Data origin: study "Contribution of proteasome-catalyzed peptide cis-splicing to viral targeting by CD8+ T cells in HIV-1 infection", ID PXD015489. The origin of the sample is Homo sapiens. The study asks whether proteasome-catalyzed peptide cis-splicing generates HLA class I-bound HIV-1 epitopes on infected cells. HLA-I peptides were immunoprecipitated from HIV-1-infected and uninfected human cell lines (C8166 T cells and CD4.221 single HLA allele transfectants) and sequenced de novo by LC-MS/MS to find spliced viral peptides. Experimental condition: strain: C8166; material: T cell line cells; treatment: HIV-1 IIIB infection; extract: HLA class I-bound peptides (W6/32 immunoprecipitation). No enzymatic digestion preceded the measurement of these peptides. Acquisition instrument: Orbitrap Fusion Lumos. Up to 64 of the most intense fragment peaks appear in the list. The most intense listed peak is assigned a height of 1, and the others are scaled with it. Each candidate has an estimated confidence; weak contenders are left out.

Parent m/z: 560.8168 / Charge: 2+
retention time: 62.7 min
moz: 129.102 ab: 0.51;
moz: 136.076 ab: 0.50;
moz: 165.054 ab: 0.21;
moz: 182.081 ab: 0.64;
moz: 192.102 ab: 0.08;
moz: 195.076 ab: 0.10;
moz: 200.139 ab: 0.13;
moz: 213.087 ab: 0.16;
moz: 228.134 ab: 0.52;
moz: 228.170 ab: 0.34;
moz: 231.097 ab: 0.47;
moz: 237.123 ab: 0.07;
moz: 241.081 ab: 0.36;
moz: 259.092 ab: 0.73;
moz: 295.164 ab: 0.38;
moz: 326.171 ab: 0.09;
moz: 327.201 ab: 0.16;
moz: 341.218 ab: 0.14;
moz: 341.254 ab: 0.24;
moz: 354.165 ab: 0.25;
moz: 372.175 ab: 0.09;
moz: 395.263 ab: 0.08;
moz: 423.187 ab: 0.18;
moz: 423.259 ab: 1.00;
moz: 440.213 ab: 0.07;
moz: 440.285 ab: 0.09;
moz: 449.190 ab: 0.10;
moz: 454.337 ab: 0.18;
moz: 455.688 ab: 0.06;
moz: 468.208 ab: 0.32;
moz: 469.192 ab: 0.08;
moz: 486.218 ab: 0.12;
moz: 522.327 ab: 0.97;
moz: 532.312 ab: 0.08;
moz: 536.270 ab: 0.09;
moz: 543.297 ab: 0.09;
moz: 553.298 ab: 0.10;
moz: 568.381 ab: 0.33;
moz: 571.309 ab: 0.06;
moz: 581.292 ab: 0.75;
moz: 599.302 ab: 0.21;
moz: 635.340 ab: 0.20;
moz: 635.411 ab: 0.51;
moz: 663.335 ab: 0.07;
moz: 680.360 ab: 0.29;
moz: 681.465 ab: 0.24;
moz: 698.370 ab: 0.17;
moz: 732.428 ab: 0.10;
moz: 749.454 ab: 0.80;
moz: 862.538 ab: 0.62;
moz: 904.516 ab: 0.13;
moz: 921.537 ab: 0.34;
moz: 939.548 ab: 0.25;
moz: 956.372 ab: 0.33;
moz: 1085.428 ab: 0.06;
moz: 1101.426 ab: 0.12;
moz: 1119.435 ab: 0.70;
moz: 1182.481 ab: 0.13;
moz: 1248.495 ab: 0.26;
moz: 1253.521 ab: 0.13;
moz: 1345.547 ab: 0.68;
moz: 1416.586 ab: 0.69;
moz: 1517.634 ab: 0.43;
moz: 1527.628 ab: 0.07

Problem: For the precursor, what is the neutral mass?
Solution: (m/z − 1.00728) × 2 = 1119.619 Da.

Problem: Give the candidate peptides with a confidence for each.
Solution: EELNIVKLY
Chance of being right: 0.99

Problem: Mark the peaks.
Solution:
y1	182.081
y2	295.164
y3	423.259
y4	522.327
y5	635.411
y6	749.454
y7	862.538
b2	259.092
b3	372.175
b4	486.218
b5	599.302
b6	698.370
b8	939.548
y6-NH3	732.428
b2-H2O	241.081
b3-H2O	354.165
b4-H2O	468.208
b4-NH3	469.192
b5-H2O	581.292
b6-H2O	680.360
b8-H2O	921.537
a2	231.097
a5	571.309
internal LN-CO	200.139
internal LN	228.134
internal VK	228.170
internal NIV	327.201
internal LNI	341.218
internal IVK	341.254
internal LNIV	440.285
internal IVKL	454.337
imm(Y)	136.076

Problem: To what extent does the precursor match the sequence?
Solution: The mass error is +1.3 ppm, as the calculated m/z is 560.8161.

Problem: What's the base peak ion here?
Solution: The peak at m/z 423.259 is y3: the last 3 residues (KLY), charge 1+.

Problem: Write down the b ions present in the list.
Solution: b2, b3, b4, b5, b6 and b8.